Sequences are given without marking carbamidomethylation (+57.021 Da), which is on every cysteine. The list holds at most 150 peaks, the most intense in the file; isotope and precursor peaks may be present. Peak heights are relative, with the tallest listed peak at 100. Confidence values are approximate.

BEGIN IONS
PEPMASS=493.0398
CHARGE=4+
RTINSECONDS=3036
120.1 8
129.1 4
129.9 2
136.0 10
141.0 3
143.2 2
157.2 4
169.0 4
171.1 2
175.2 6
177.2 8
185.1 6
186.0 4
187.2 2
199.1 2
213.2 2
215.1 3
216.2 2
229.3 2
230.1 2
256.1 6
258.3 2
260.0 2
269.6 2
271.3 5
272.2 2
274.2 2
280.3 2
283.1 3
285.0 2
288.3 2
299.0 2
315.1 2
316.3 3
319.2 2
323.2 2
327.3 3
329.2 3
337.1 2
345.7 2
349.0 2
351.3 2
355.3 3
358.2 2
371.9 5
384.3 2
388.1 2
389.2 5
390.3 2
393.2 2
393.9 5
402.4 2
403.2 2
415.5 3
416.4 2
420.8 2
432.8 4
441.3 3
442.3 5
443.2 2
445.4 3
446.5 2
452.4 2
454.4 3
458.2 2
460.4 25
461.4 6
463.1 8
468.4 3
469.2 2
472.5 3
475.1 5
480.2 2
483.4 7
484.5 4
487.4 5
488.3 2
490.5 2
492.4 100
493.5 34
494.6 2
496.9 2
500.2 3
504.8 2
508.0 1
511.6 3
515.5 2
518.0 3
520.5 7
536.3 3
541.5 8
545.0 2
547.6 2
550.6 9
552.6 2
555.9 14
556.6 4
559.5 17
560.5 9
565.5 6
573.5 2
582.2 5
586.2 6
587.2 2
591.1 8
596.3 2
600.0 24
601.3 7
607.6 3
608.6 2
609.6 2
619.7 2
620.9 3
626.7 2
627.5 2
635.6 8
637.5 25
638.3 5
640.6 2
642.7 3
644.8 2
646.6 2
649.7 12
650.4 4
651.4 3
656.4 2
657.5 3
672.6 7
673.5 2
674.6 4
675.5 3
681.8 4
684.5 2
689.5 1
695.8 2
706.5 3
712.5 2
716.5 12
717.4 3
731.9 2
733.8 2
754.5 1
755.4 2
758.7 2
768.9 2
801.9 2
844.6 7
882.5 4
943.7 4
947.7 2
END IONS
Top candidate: CRQTGLKPSAVVIVATIR
Match probability: 99%
Modified residues: only the fixed ones; Chemical formula: C85H153N27O24S; Theoretical neutral mass: 1968.1303 Da; Error: -0.1 ppm; Bonds covered: 10 of 17; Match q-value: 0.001; Protein's organism: Methylorubrum extorquens
Ion assignments: 157.2 -> y1-H2O, 175.2 -> y1, 271.3 -> y2-NH3, 288.3 -> y2, 445.4 -> b3, 460.4 -> y4, 461.4 -> y4 isotope, 541.5 -> y5-H2O or b10-H2O++, 550.6 -> b10++, 559.5 -> y5, 591.1 -> b11-H2O++, 600.0 -> b11++, 649.7 -> b12++, 672.6 -> y6, 673.5 -> y6 isotope, 716.5 -> b6, 717.4 -> b6 isotope, 844.6 -> b7

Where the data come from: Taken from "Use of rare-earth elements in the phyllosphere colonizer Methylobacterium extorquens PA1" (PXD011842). Sample origin: Methylorubrum extorquens PA1. Sample details: strain: PA1; material: bacterial cells. Protein cleavage by trypsin. Measured on Orbitrap Fusion (HCD). Low-resolution MS/MS; allow 0.5 m/z on fragment masses.